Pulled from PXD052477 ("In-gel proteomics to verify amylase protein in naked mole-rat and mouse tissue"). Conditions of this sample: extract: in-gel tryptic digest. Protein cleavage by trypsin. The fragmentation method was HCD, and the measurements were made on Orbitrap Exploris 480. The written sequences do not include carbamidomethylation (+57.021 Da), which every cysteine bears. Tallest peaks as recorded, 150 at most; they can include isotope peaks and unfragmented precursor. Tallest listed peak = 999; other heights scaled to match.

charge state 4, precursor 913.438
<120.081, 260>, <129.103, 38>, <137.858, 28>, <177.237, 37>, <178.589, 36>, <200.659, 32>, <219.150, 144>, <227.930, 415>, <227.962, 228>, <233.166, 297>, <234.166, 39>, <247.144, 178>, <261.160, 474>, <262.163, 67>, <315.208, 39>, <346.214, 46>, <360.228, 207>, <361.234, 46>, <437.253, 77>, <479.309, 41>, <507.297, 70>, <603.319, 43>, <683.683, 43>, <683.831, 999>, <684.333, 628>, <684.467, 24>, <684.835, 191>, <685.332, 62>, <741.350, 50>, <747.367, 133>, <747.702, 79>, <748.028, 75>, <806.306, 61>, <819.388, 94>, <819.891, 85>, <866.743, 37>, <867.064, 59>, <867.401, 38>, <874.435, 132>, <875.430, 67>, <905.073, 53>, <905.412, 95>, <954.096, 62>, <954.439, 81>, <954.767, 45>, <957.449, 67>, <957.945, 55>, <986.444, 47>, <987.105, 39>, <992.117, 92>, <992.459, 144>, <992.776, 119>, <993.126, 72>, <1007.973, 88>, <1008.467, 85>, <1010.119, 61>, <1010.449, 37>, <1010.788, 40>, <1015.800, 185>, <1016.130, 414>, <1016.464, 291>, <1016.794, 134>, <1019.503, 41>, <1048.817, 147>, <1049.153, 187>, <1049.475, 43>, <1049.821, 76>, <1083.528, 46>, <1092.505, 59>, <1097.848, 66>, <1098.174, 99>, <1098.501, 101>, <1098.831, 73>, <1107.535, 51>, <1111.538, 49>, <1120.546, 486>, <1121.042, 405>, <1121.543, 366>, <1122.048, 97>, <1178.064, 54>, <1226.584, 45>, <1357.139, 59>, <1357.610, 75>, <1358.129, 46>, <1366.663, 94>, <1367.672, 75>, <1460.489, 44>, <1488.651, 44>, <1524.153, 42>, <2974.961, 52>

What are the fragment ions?
F immonium = 120.08; int VF-CO = 219.15; a2 = 233.17; a2 M+1 = 234.17; int VF = 247.14; b2 = 261.16; b2 M+1 = 262.16; int VFV = 346.21; b3 = 360.23; b3 M+1 = 361.23; y3 = 437.25; b4 = 507.30; int PKTFE = 603.32; y11 2+ = 683.83; y11 2+ M+1 = 684.33; y11 2+ M+2 = 684.84; y11 2+ M+3 = 685.33; y12 2+ = 741.35; y19 3+ = 747.37; y19 3+ M+1 = 747.70; y14 2+ = 819.39; y14 2+ M+1 = 819.89; y22 3+ = 866.74; y23 3+ = 905.07; y23 3+ M+1 = 905.41; y24 3+ = 954.10; y24 3+ M+1 = 954.44; y24 3+ M+2 = 954.77; y16 2+ = 957.45; y16 2+ M+1 = 957.95; y25 3+ = 992.12; y25 3+ M+1 = 992.46; y17 2+ = 1007.97; y17 2+ M+1 = 1008.47; y26 3+ = 1015.80; y26 3+ M+1 = 1016.13; y26 3+ M+2 = 1016.46; y26 3+ M+3 = 1016.79; y27 3+ = 1048.82; y27 3+ M+1 = 1049.15; y28 3+ = 1097.85; y28 3+ M+1 = 1098.17; y28 3+ M+2 = 1098.50; y28 3+ M+3 = 1098.83; y19-H2O 2+ = 1111.54; y19 2+ = 1120.55; y19 2+ M+1 = 1121.04; y19 2+ M+2 = 1121.54; y19 2+ M+3 = 1122.05; y20 2+ = 1178.06; y21-NH3 2+ = 1226.58; y23 2+ = 1357.14; y11 = 1366.66; y11 M+1 = 1367.67

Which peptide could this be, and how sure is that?
1. FLVFVANFDENDPKTFEGVDPQNTSMRDVYR: 0.99

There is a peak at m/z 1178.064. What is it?
Assignment for m/z 1178.064: y20 2+, i.e. the last 20 residues (DPKTFEGVDPQNTSMRDVYR), charge 2+.

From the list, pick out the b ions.
b2, b3 and b4.

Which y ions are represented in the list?
y3, y11, y12, y14, y16, y17, y19, y20, y22, y23, y24, y25, y26, y27 and y28.

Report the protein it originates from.
Rab GDP dissociation inhibitor alpha (Gdi1, P50396, Mus musculus), residues 143 to 173.